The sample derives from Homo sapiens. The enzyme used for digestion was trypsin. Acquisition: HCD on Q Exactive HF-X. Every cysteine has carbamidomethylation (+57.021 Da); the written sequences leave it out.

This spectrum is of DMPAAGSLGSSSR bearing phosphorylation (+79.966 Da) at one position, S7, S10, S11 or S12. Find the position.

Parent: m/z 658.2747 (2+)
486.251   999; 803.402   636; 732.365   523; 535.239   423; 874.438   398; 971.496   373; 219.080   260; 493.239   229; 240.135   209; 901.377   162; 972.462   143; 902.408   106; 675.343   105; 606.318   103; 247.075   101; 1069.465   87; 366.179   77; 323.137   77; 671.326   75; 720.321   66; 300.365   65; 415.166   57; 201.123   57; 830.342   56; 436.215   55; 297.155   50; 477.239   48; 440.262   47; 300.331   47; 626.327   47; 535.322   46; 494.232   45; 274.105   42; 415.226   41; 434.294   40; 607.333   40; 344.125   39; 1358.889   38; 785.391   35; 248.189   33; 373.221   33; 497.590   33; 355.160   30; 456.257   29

Supporting ion data: y4 at 436.215, y5 at 493.239 and y6 at 606.318. Fit: S7, not S10. S7, not S11, is consistent with y4 at 436.215, y5 at 493.239 and y6 at 606.318. With the modification on S7 there is a fit to y4 at 436.215, y5 at 493.239 and y6 at 606.318; with it on S12 there is not. The modification lies on S7, hence DMPAAGS(ph)LGSSSR.

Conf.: 0.99
Marked peaks: {"486.251": "y11-H3PO4++", "803.402": "y9-H3PO4", "732.365": "y8-H3PO4", "535.239": "y11++", "874.438": "y10-H3PO4", "971.496": "y11-H3PO4", "219.080": "a2", "493.239": "y5", "240.135": "int. PAA", "901.377": "y9", "675.343": "y7-H3PO4", "606.318": "y6", "247.075": "b2", "1069.465": "y11", "415.166": "b4", "830.342": "y8", "436.215": "y4", "297.155": "int. PAAG", "344.125": "b3"}